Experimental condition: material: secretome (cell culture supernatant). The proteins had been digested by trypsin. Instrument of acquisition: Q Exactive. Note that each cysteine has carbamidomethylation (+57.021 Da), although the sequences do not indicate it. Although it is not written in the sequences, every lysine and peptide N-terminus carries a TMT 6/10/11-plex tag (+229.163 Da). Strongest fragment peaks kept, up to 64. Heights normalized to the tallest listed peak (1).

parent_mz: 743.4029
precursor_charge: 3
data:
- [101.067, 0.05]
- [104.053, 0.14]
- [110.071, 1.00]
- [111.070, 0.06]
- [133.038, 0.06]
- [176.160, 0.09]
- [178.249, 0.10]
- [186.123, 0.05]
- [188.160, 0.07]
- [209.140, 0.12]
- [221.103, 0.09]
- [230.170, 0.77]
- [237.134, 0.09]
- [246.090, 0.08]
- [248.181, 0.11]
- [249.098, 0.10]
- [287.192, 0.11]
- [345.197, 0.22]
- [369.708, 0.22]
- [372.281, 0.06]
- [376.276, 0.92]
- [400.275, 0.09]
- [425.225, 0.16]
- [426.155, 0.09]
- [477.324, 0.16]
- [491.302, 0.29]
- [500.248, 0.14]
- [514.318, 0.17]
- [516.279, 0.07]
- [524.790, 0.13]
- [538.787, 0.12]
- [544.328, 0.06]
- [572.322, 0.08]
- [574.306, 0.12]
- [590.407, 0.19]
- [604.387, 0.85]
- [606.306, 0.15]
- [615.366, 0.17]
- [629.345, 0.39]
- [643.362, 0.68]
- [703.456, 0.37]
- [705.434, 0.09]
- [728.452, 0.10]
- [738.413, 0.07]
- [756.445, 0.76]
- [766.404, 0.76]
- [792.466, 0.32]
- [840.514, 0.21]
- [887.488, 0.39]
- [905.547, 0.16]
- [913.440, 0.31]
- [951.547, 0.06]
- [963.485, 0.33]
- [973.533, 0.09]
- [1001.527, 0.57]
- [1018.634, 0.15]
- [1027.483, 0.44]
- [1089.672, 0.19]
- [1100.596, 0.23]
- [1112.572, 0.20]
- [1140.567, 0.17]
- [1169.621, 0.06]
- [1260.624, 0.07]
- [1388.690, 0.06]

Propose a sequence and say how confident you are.
GLNELMNVCQHVLDK
Reliability: 99%

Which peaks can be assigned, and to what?
imm. M at 104.053 | imm. H at 110.071 | HV-CO internal at 209.140 | tag ion at 230.170 | HV internal at 237.134 | MN internal at 246.090 | b1 at 287.192 | a2 at 372.281 | y1 at 376.276 | b2 at 400.275 | CQH internal at 426.155 | y2 at 491.302 | b3 at 514.318 | y3 at 604.387 | a4 at 615.366 | b4 at 643.362 | y4 at 703.456 | a5 at 728.452 | b5 at 756.445 | y5 at 840.514 | b6 at 887.488 | y6-NH3 at 951.547 | a7 at 973.533 | b7 at 1001.527 | b8 at 1100.596 | b9 at 1260.624 | b10 at 1388.690

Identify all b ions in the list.
b1, b2, b3, b4, b5, b6, b7, b8, b9 and b10.

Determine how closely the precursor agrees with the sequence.
Calculated m/z 743.4026 implies an error of +0.4 ppm.

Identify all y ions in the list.
y1, y2, y3, y4 and y5.